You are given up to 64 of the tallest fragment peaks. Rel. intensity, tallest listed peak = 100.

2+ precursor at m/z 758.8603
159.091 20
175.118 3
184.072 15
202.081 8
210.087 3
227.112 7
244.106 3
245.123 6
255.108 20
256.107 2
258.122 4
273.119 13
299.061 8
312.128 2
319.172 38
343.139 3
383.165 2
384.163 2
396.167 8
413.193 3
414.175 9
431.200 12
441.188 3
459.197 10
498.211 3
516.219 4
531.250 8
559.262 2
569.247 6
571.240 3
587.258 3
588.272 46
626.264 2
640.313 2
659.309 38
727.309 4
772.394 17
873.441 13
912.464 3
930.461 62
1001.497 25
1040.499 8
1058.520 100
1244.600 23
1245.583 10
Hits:
1. GGSAWGAGTLAGPDGSR, 99%
Mods: none
Molecular formula: C63H97N21O23
Calculated mass: 1515.7066 Da
Intensity explained: 88%
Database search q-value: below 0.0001
Protein: NAD(P)H dehydrogenase (quinone) (CHLRE_10g456100v5, Q19VH5)
Location: 159-175
Organism: Chlamydomonas reinhardtii
Precursor neutral mass: 1515.706 Da
Fragment ions:
m/z 159.091: imm W
m/z 175.118: y1
m/z 184.072: b3-H2O
m/z 202.081: b3
m/z 244.106: internal-WG
m/z 245.123: y2-NH3
m/z 255.108: b4-H2O
m/z 258.122: internal-AW
m/z 273.119: b4
m/z 319.172: y3
m/z 431.200: a5
m/z 441.188: b5-H2O
m/z 459.197: b5
m/z 498.211: b6-H2O
m/z 516.219: b6
m/z 531.250: y5
m/z 559.262: a7
m/z 569.247: b7-H2O
m/z 571.240: y6-NH3
m/z 587.258: b7
m/z 588.272: y6
m/z 626.264: b8-H2O
m/z 659.309: y7
m/z 727.309: b9-H2O
m/z 772.394: y8
m/z 873.441: y9
m/z 930.461: y10
m/z 1001.497: y11
m/z 1058.520: y12
m/z 1244.600: y13

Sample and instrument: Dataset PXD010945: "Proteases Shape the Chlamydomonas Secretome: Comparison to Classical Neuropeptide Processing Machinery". The biological material was derived from Chlamydomonas reinhardtii. Conditions of this sample: material: soluble secretome of mating gametes; extract: SDS-PAGE gel slice, tryptic digest. Peptides were produced with trypsin as the protease. Run on Orbitrap Fusion.